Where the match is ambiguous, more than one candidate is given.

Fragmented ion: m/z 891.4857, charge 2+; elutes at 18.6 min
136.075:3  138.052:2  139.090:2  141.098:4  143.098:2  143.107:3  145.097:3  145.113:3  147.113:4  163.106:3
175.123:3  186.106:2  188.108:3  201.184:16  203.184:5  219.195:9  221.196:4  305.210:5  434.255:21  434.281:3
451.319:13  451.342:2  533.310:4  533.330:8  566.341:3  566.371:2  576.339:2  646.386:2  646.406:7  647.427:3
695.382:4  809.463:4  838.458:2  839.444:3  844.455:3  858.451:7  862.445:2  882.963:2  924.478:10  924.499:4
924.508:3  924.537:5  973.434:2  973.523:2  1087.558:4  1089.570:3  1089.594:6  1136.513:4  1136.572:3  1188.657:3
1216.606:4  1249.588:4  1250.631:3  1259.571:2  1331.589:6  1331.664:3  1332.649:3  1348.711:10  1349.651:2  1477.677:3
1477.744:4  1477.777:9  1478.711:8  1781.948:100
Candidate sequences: {"(itraq8)-EVLYDYEDK(itraq8)": "99%"}
Elemental formula: C67[13C]14H124N16[15N]2O26 | Theoretical neutral mass: 1780.9345 Da | Explained intensity: 53% | Backbone bonds with an ion: 8 of 8 | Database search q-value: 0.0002
Fragment ions: [(451.319, "y1"), (566.341, "y2"), (695.382, "y3"), (858.451, "y4"), (1348.711, "y8"), (434.255, "b1"), (533.330, "b2"), (646.406, "b3"), (809.463, "b4"), (924.499, "b5"), (1087.558, "b6"), (1216.606, "b7"), (1331.664, "y8-17"), (882.963, "p-17(2+)"), (1781.948, "p"), (136.075, "Y immonium"), (305.210, "intact tag")]

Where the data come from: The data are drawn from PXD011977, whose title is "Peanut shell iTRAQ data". Sampled organism(s): Arachis hypogaea. Experimental condition: run type: fraction series; material: shell; extract: high-pH reversed-phase peptide fraction; itraq channels: mixed treatment conditions. Enzymatic digestion was performed using trypsin. Instrument of acquisition: TripleTOF 5600.